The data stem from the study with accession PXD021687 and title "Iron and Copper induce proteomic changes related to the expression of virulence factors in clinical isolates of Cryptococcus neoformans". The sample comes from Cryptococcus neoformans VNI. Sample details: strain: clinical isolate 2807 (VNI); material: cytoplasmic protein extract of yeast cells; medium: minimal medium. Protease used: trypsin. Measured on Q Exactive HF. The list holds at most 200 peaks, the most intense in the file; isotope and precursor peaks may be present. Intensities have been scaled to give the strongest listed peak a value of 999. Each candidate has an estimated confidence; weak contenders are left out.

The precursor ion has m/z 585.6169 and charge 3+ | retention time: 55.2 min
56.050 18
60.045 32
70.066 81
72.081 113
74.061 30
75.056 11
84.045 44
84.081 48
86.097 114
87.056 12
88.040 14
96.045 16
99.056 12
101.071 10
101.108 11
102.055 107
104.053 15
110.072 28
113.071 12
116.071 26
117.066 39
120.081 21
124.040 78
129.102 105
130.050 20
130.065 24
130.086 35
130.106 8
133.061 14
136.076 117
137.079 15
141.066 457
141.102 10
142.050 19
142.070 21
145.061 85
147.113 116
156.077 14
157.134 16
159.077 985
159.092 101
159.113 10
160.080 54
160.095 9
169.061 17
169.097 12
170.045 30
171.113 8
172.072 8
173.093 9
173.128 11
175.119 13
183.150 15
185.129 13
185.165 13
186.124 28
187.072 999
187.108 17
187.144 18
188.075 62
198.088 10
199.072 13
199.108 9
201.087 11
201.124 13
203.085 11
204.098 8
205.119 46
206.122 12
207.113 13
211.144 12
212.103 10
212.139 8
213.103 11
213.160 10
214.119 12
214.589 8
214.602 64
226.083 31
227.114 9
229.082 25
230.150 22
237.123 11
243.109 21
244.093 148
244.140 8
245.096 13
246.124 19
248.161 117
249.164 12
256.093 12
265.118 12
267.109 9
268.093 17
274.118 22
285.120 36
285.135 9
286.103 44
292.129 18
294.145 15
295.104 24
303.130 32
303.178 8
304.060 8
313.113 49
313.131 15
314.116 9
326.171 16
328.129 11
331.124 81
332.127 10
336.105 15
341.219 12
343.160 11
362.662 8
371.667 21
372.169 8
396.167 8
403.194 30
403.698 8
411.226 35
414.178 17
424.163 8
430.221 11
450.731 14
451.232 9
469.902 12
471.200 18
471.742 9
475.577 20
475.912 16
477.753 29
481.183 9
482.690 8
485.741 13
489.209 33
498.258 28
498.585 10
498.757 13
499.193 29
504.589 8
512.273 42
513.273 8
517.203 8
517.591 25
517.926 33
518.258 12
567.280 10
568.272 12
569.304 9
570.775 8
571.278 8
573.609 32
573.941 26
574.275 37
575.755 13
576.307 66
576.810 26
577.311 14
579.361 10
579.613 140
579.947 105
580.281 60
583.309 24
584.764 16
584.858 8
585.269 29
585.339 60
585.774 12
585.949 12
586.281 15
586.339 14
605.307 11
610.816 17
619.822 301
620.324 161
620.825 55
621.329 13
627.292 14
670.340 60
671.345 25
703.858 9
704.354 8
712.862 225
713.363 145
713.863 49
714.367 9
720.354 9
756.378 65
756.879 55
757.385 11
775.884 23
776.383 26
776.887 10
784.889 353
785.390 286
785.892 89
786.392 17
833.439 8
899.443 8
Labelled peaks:
147.113	y1 +K
74.061	y1²⁺
248.161	y2 +T
411.226	y3 +Y
512.273	y4 +T
583.309	y5 +A
670.340	y6 +S
498.258	y9²⁺ +PLD
576.307	y10²⁺ +R
619.822	y11²⁺ +S
712.862	y12²⁺ +W
756.378	y13²⁺ +S
504.589	y13³⁺
784.889	y14²⁺ +G
187.072	b2 +GE
244.093	b3 +G
331.124	b4 +S
517.203	b5 +W
485.741	b9²⁺
129.102	y1-H2O
130.086	y1-NH3
230.150	y2-H2O
116.071	y2-NH3²⁺
610.816	y11-H2O²⁺
703.858	y12-H2O²⁺
775.884	y14-H2O²⁺
776.383	y14-NH3²⁺
169.061	b2-H2O
226.083	b3-H2O
313.113	b4-H2O
499.193	b5-H2O
371.667	b7-H2O²⁺
159.077	a2
303.130	a4
489.209	a5
579.613	parent-H2O³⁺
117.066	int(GS-CO)
145.061	int(GS)
173.093	int(AT)
183.150	int(PL-CO)
211.144	int(PL)
237.123	int(TY-CO)
244.140	int(SR)
246.124	int(SW-CO)
265.118	int(TY)
274.118	int(SW)
326.171	int(PLD)
430.221	int(WSR)
60.045	imm. S
70.066	imm. P
84.045	imm. E-H2O
84.081	imm. K-NH3
86.097	imm. L/I
88.040	imm. D
101.108	imm. K
102.055	imm. E
136.076	imm. Y
159.092	imm. W
137.079	imm. Y 13C
160.080	a2 13C
160.095	imm. W 13C
188.075	b2 13C
245.096	b3 13C
249.164	y2 13C
314.116	b4-H2O 13C
332.127	b4 13C
372.169	b7-H2O²⁺ 13C
498.757	y9²⁺ 13C
513.273	y4 13C
576.810	y10²⁺ 13C
577.311	y10²⁺ 13C2
579.947	parent-H2O³⁺ 13C
580.281	parent-H2O³⁺ 13C2
620.324	y11²⁺ 13C
620.825	y11²⁺ 13C2
621.329	y11²⁺ 13C3
671.345	y6 13C
704.354	y12-H2O²⁺ 13C
713.363	y12²⁺ 13C
713.863	y12²⁺ 13C2
714.367	y12²⁺ 13C3
756.879	y13²⁺ 13C
757.385	y13²⁺ 13C2
776.887	y14-NH3²⁺ 13C
785.390	y14²⁺ 13C
785.892	y14²⁺ 13C2
786.392	y14²⁺ 13C3
Rank 1: GEGSWSRPLDSATYTK
Estimated probability: 0.99
Calculated monoisotopic mass: 1753.8271 Da
Mass error: +1.0 ppm
Intensity explained: 73%
Bond coverage: 13 of 15
Source protein: 3'(2'),5'-bisphosphate nucleotidase (CNAG_07354, J9VIS3)
Residues: 198-213
Neutral mass: 1753.829 Da
Order not shown by the fragments: G1-E2, P8-L9